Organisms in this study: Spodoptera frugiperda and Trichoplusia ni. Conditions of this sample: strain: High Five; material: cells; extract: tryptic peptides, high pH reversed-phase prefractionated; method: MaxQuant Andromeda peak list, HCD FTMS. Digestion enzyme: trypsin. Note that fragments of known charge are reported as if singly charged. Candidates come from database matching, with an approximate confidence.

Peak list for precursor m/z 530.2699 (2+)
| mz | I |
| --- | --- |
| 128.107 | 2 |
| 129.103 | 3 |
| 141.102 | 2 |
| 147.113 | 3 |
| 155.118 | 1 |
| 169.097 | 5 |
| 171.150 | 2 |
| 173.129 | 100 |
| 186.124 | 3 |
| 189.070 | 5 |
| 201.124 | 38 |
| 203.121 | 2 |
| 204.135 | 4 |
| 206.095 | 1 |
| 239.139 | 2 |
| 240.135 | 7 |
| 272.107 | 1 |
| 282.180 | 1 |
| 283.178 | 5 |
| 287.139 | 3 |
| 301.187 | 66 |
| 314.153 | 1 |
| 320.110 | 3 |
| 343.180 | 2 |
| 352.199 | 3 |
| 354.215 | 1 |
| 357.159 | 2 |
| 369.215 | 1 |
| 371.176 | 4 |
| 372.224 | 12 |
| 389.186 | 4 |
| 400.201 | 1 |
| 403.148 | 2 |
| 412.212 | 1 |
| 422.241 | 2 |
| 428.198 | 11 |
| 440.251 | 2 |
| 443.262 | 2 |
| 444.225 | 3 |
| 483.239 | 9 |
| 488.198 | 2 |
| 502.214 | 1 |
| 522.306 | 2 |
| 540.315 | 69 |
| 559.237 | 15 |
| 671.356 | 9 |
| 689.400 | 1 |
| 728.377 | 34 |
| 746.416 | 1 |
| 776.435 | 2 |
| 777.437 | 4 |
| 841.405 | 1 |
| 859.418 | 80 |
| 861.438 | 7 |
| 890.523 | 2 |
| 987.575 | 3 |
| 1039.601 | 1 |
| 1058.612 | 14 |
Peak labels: 173.129 -> a2, 859.418 -> y9, 540.315 -> y6, 301.187 -> y3, 201.124 -> b2, 728.377 -> y8, 372.224 -> y4, 671.356 -> y7, 240.135 -> int(PAA), 189.070 -> int(MG), 169.097 -> int(PA), 283.178 -> y3-H2O, 389.186 -> b4, 371.176 -> b4-H2O, 204.135 -> y2, 147.113 -> y1, 320.110 -> int(MGM), 129.103 -> y1-H2O, 186.124 -> y2-H2O, 443.262 -> y5, 141.102 -> int(PA-CO), 357.159 -> int(GMPA), 314.153 -> b3-H2O, 354.215 -> y4-H2O, 502.214 -> b5-H2O
Best hit: TVMGMPAAPGK (0.99)
Modifications: none; Formula: C45H78N12O13S2; Calculated monoisotopic mass: 1058.5253 Da; Explained intensity: 81%; Bond coverage: 9 of 10; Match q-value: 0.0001